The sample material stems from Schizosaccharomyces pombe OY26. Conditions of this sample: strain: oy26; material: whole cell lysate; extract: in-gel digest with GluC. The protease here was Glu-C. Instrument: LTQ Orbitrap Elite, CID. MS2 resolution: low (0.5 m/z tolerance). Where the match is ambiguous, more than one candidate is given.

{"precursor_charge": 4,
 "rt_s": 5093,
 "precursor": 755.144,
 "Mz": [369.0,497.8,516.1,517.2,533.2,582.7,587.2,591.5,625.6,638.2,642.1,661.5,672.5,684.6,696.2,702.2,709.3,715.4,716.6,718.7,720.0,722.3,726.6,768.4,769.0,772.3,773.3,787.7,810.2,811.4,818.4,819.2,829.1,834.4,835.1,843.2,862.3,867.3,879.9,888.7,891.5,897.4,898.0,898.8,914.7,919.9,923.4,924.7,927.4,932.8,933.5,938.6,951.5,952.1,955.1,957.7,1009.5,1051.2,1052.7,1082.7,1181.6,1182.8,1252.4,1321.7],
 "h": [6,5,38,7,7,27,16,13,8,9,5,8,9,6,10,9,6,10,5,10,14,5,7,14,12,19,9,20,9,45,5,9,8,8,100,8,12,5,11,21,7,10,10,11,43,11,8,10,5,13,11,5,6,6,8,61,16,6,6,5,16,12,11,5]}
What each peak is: 516.1 is y5, 888.7 is b20-H2O++, 772.3 is y9, 1181.6 is b12, 587.2 is y6, 932.8 is b21++, 591.5 is b12++, 1182.8 is b12 isotope, 862.3 is b19++, 715.4 is y8, 897.4 is b20++ or y11-NH3, 773.3 is y9 isotope, 843.2 is y10, 517.2 is y5 isotope, 1052.7 is b24++, 818.4 is b18++
Candidate: LIAAGNEKLATVPTGGAASAAPAAAAGGAAPAAEE
Certainty: 0.90
Formula: C129H213N37O46; Intensity explained: 25%; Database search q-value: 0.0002; Protein match: Large ribosomal subunit protein P2A (rpp201, P08094); Position in protein: 54-88; Organism: Schizosaccharomyces pombe